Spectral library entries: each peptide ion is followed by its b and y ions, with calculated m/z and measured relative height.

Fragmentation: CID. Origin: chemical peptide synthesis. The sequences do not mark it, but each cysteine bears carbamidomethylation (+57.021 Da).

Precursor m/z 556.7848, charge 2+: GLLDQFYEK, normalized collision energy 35
<peaks>
[171.113, 7%] b2+
[276.155, 7%] y2+
[284.197, 13%] b3+
[399.224, 8%] b4+
[439.219, 16%] y3+
[471.732, 100%] y7++
[527.282, 7%] b5+
[528.274, 4%] y8++
[586.287, 18%] y4+
[674.351, 8%] b6+
[714.346, 19%] y5+
[829.373, 66%] y6+
[837.414, 7%] b7+
[942.457, 48%] y7+
[966.457, 12%] b8+
</peaks>

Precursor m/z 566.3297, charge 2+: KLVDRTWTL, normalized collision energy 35
<peaks>
[233.150, 12%] y2+
[242.186, 7%] b2+
[306.695, 2%] b5++
[341.255, 5%] b3+
[419.229, 4%] y3+
[450.259, 25%] b7++
[456.282, 21%] b4+
[500.782, 76%] b8++
[502.282, 4%] y8++
[520.277, 2%] y4+
[612.383, 8%] b5+
[676.378, 34%] y5+
[713.430, 10%] b6+
[791.405, 35%] y6+
[890.473, 100%] y7+
[899.510, 18%] b7+
[1000.557, 2%] b8+
[1003.557, 79%] y8+
</peaks>

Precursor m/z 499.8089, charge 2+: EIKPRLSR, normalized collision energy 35
<peaks>
[175.119, 11%] y1+
[262.151, 8%] y2+
[314.698, 12%] y5++
[369.237, 5%] b6++
[371.229, 2%] b3+
[375.235, 8%] y3+
[378.746, 14%] y6++
[412.753, 5%] b7++
[435.288, 100%] y7++
[468.282, 20%] b4+
[531.336, 3%] y4+
[624.383, 5%] b5+
[628.389, 15%] y5+
[737.467, 8%] b6+
[756.484, 6%] y6+
[824.499, 12%] b7+
</peaks>

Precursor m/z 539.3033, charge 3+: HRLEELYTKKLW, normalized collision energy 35
<peaks>
[204.129, 3%] b3++
[205.097, 24%] y1+
[268.651, 11%] b4++
[294.167, 8%] b2+
[318.181, 16%] y2+
[333.172, 36%] b5++
[338.213, 13%] y5++
[389.714, 48%] b6++
[407.251, 6%] b3+
[419.745, 33%] y6++
[446.276, 17%] y3+
[471.246, 100%] b7++
[476.287, 86%] y7++
[521.769, 45%] b8++
[574.371, 16%] y4+
[585.817, 12%] b9++
[605.329, 2%] y9++
[649.864, 18%] b10++
[661.871, 11%] y10++
[665.337, 69%] b5+
[675.419, 45%] y5+
[706.406, 71%] b11++
[739.922, 3%] y11++
[778.421, 37%] b6+
[838.482, 25%] y6+
[941.484, 8%] b7+
[951.566, 2%] y7+
[1042.532, 3%] b8+
[1170.627, 4%] b9+
</peaks>

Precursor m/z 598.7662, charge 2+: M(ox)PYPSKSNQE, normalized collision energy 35
<peaks>
[245.095, 18%] b2+
[390.162, 2%] y3+
[395.190, 8%] y7++
[408.159, 49%] b3+
[461.210, 12%] b8++
[477.194, 57%] y4+
[505.212, 4%] b4+
[525.240, 1%] b9++
[592.244, 5%] b5+
[605.289, 4%] y5+
[692.321, 4%] y6+
[789.374, 100%] y7+
[807.371, 1%] b7+
[921.413, 7%] b8+
[952.437, 26%] y8+
[1049.490, 12%] y9+
</peaks>

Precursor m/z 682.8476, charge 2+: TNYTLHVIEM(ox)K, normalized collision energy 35
<peaks>
[216.098, 19%] b2+
[294.148, 29%] y2+
[379.161, 14%] b3+
[386.705, 5%] y6++
[415.214, 1%] b7++
[423.191, 17%] y3+
[443.247, 3%] y7++
[471.756, 1%] b8++
[480.209, 11%] b4+
[493.771, 4%] y8++
[536.275, 47%] y4+
[575.302, 85%] y9++
[593.293, 10%] b5+
[609.795, 3%] b10++
[632.324, 21%] y10++
[635.343, 41%] y5+
[730.352, 25%] b6+
[772.402, 100%] y6+
[829.420, 57%] b7+
[885.486, 49%] y7+
[942.504, 65%] b8+
[986.534, 62%] y8+
[1071.547, 73%] b9+
[1149.597, 32%] y9+
[1218.582, 19%] b10+
</peaks>

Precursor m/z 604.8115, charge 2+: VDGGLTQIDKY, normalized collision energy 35
<peaks>
[182.081, 28%] y1+
[215.103, 21%] b2+
[272.124, 4%] b3+
[310.176, 32%] y2+
[329.146, 13%] b4+
[384.200, 2%] y6++
[425.203, 45%] y3+
[440.742, 9%] y7++
[442.230, 47%] b5+
[469.253, 4%] y8++
[497.764, 62%] y9++
[514.275, 87%] b10++
[538.287, 34%] y4+
[543.277, 15%] b6+
[555.277, 11%] y10++
[666.346, 19%] y5+
[671.336, 23%] b7+
[767.393, 74%] y6+
[784.420, 60%] b8+
[880.477, 17%] y7+
[899.447, 57%] b9+
[937.499, 13%] y8+
[994.520, 100%] y9+
[1027.542, 81%] b10+
[1109.547, 2%] y10+
</peaks>

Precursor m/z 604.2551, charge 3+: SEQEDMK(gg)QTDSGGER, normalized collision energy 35
<peaks>
[175.119, 1%] y1+
[217.082, 17%] b2+
[304.162, 1%] y2+
[345.140, 9%] b3+
[361.183, 11%] y3+
[418.204, 23%] y4+
[425.188, 11%] y8++
[474.183, 12%] b4+
[481.698, 3%] b7++
[505.237, 49%] y5+
[546.257, 44%] y9++
[589.210, 14%] b5+
[596.251, 5%] b9++
[611.778, 7%] y10++
[620.263, 39%] y6+
[653.764, 23%] b10++
[669.291, 26%] y11++
[697.280, 13%] b11++
[720.250, 17%] b6+
[721.311, 47%] y7+
[725.791, 5%] b12++
[733.812, 27%] y12++
[797.842, 100%] y13++
[818.823, 3%] b14++
[862.363, 1%] y14++
[962.388, 14%] b7+
[1090.447, 5%] b8+
[1091.508, 3%] y9+
</peaks>

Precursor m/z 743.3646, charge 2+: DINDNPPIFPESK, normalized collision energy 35
<peaks>
[229.118, 2%] b2+
[234.145, 3%] y2+
[343.161, 4%] b3+
[458.188, 9%] b4+
[460.240, 64%] y4+
[514.774, 1%] y9++
[572.231, 37%] b5+
[607.309, 43%] y5+
[629.309, 25%] y11++
[669.284, 5%] b6+
[685.851, 2%] y12++
[720.393, 3%] y6+
[817.445, 12%] y7+
[879.421, 25%] b8+
[914.498, 100%] y8+
[1026.489, 40%] b9+
[1028.541, 19%] y9+
[1143.568, 7%] y10+
[1252.584, 3%] b11+
[1257.611, 4%] y11+
</peaks>

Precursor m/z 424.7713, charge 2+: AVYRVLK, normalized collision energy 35
<peaks>
[147.113, 20%] y1+
[171.113, 15%] b2+
[260.197, 7%] y2+
[295.176, 2%] b5++
[339.719, 21%] y5++
[351.719, 2%] b6++
[359.265, 4%] y3+
[389.253, 17%] y6++
[490.277, 8%] b4+
[515.366, 9%] y4+
[589.346, 21%] b5+
[678.430, 96%] y5+
[702.430, 100%] b6+
[777.498, 2%] y6+
</peaks>

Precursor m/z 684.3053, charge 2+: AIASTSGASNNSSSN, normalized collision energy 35
<peaks>
[220.093, 13%] y2+
[256.166, 17%] b3+
[307.125, 9%] y3+
[343.198, 12%] b4+
[394.157, 9%] y4+
[444.245, 10%] b5+
[508.200, 21%] y5+
[531.277, 22%] b6+
[588.299, 14%] b7+
[622.243, 53%] y6+
[659.336, 60%] b8+
[709.275, 100%] y7+
[746.368, 23%] b9+
[780.312, 13%] y8+
[837.333, 25%] y9+
[860.411, 22%] b10+
[924.365, 41%] y10+
[974.454, 23%] b11+
[1025.413, 19%] y11+
[1061.486, 19%] b12+
[1112.445, 26%] y12+
[1148.518, 25%] b13+
[1235.550, 16%] b14+
</peaks>

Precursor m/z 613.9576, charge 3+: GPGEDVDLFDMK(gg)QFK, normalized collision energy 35
<peaks>
[212.103, 2%] b3+
[294.181, 7%] y2+
[332.692, 2%] y4++
[341.146, 8%] b4+
[398.213, 20%] y5++
[422.240, 11%] y3+
[456.173, 27%] b5+
[529.260, 100%] y7++
[555.241, 5%] b6+
[585.802, 35%] y8++
[643.316, 13%] y9++
[664.378, 26%] y4+
[670.268, 19%] b7+
[692.850, 14%] y10++
[709.816, 3%] b12++
[750.364, 52%] y11++
[773.846, 3%] b13++
[783.352, 26%] b8+
[795.418, 16%] y5+
[814.885, 10%] y12++
[843.396, 91%] y13++
[847.380, 6%] b14++
[891.922, 3%] y14++
[910.445, 30%] y6+
[930.420, 7%] b9+
[1045.447, 10%] b10+
[1057.514, 11%] y7+
[1170.598, 2%] y8+
[1176.488, 2%] b11+
</peaks>

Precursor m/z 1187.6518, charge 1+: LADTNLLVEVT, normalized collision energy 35
<peaks>
[515.246, 2%] b5+
[628.330, 7%] b6+
[741.414, 14%] b7+
[787.456, 1%] y7+
[840.483, 41%] b8+
[969.525, 58%] b9+
[1068.594, 100%] b10+
</peaks>